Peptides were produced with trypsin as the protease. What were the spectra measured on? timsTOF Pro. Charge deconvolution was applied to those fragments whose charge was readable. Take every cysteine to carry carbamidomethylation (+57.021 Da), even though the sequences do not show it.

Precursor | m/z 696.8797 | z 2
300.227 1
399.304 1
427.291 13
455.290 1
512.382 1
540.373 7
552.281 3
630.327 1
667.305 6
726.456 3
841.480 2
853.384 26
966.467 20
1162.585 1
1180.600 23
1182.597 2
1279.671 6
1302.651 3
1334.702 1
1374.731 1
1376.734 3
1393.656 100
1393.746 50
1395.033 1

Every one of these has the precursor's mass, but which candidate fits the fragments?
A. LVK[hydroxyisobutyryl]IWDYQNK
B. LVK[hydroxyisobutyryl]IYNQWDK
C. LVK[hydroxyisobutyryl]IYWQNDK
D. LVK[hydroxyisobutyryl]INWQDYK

A.

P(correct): 90%
Fragment ions:
427.291	b(3)
512.382	a(4)
540.373	b(4)
552.281	y(4)
667.305	y(5)
726.456	b(5)
841.480	b(6)
853.384	y(6)
966.467	y(7)
1162.585	y(8)-H2O
1180.600	y(8)
1279.671	y(9)